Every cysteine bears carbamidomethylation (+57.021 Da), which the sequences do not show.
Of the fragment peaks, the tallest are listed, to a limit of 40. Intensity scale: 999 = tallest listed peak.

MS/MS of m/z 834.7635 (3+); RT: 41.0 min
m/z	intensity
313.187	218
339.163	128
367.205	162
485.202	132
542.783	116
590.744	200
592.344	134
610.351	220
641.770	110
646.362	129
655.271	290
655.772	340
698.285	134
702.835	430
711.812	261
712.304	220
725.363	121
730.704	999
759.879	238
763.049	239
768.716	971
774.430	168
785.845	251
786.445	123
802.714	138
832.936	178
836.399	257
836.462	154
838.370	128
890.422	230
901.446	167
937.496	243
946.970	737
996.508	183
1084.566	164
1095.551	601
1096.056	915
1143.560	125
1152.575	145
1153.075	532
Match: VVNPTVLDFIPEEEEKANLSMK [90%]
Chemical formula: C111H180N26O37S
Precursor error: -1.5 ppm
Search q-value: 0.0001
Assignments:
y19+++	730.704
y20+++	768.716
y19++ 13C	1096.056
y16++	946.970
y19++	1095.551
y12++	702.835
y15++	890.422
b6	610.351
b3	313.187
y17++	996.508
y20++	1152.575
b6-H2O	592.344
y20-H2O++	1143.560

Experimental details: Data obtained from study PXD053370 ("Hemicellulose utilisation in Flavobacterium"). The sample was taken from Flavobacterium sp. F52. Sample conditions: strain: DSM2064 (UW101); material: whole cells; medium: minimal A medium with xyloglucan. The proteins had been digested by trypsin. The experiment used Orbitrap Fusion as its mass spectrometer.